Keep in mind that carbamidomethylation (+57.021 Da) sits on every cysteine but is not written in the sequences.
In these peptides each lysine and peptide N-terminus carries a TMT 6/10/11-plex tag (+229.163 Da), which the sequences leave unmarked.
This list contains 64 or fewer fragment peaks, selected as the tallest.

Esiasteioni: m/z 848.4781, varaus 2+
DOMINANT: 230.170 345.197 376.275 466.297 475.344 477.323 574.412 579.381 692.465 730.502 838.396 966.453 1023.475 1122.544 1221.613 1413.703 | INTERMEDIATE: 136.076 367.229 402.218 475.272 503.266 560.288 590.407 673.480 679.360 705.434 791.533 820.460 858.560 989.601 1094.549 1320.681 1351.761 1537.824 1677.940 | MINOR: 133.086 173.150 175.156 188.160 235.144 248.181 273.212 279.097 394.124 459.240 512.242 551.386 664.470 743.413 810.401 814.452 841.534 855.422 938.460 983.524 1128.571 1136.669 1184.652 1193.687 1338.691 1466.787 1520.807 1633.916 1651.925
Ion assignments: intact tag at 230.170; b1 at 345.197; y1 at 376.275; b2 at 402.218; a3 at 475.272; y2 at 475.344; b3 at 503.266; b4 at 560.288; y3 at 574.412; y4 at 673.480; y5 at 730.502; a6 at 810.401; b6 at 838.396; y6-NH3 at 841.534; y6 at 858.560; a7 at 938.460; b7 at 966.453; y7 at 989.601; b8 at 1023.475; a9 at 1094.549; b9 at 1122.544; y8 at 1136.669; y9 at 1193.687; b10 at 1221.613; b11 at 1320.681; y11 at 1351.761
ID: DGTGFMQGVVVK
Conf.: near certain
Modified residues: only the fixed ones; Elemental formula: C70[13C]8H128N16[15N]2O21S; Bond coverage: 11 of 11; Species: Staphylococcus aureus; Order taken from the database: none

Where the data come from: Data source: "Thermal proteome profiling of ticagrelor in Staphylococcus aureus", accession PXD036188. Origin (species): Staphylococcus aureus. Enzyme: trypsin. Run on Q Exactive.